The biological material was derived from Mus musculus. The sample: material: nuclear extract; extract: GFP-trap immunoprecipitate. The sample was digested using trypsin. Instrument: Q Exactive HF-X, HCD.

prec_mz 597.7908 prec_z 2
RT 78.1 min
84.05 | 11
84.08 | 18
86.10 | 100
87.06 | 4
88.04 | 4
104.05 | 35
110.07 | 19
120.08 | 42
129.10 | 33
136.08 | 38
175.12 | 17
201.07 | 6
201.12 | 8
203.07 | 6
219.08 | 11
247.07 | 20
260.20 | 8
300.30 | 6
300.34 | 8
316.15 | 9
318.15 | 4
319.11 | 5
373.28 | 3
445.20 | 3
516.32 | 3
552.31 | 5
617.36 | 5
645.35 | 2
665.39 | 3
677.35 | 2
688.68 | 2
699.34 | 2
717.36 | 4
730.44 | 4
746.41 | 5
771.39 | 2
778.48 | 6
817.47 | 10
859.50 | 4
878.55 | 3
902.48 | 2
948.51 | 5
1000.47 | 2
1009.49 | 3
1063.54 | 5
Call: MDMSLEDIIK, probability 50%; MDMSLEDILK, probability 50%
Fragment assignments, taking the likeliest candidate:
  84.05 immonium E-H2O
  84.08 immonium K-NH3
  86.10 immonium L/I
  88.04 immonium D
  104.05 immonium M
  129.10 y1-H2O
  201.12 internal SL
  219.08 a2
  247.07 b2
  260.20 y2
  373.28 y3
  617.36 y5
  730.44 y6
  817.47 y7
  948.51 y8
  1063.54 y9